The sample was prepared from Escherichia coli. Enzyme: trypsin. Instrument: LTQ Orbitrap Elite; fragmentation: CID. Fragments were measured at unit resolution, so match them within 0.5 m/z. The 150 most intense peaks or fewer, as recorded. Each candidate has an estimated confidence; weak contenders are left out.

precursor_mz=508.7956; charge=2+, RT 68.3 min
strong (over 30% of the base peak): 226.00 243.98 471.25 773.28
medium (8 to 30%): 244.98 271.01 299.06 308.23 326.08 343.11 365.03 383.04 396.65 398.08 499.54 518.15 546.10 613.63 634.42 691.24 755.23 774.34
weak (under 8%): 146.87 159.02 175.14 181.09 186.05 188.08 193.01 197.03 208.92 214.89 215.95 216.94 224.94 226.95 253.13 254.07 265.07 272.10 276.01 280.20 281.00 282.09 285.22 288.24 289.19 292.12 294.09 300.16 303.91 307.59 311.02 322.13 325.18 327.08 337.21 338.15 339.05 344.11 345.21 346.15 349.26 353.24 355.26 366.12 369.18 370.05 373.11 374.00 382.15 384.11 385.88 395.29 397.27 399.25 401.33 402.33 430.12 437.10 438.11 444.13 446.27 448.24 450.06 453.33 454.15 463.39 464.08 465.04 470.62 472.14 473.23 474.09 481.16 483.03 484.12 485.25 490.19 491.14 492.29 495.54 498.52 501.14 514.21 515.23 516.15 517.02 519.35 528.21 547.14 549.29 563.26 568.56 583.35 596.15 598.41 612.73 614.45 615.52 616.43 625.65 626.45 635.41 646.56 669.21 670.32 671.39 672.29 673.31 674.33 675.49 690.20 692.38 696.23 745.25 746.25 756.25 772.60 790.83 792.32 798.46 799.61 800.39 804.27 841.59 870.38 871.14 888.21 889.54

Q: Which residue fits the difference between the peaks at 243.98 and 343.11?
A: Gap of 99.13 observed, consistent with residue mass 99.07 for valine (V).

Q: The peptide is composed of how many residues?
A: The peptide is 9 residues long.

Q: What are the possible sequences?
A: (pyro)-QLTGYKVPK
ID confidence: confident
Could also be: none in contention

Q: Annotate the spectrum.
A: 197.03 [a2]; 224.94 [b2]; 226.00 [y2-H2O]; 243.98 [y2]; 326.08 [b3]; 343.11 [y3]; 365.03 [b4-H2O]; 383.04 [b4]; 384.11 [b4 iso1]; 396.65 [y7(2+)]; 471.25 [y4]; 472.14 [y4 iso1]; 499.54 [precursor-H2O(2+)]; 518.15 [a5]; 546.10 [b5]; 547.14 [b5 iso1]; 634.42 [y5]; 635.41 [y5 iso1]; 691.24 [y6]; 692.38 [y6 iso1]; 755.23 [b7-H2O]; 773.28 [b7]; 792.32 [y7]; 870.38 [b8]

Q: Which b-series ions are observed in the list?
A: b2, b3, b4, b5, b7 and b8.

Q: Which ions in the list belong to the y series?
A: y2, y3, y4, y5, y6 and y7.

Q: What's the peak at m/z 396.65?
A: The peak at m/z 396.65 is assigned to y7(2+), which represents the last 7 residues (TGYKVPK), charge 2+.

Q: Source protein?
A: Long-chain-fatty-acid--CoA ligase (fadD, Q8XDR6), residues 520 to 528 (other genes whose proteins hold it: 1).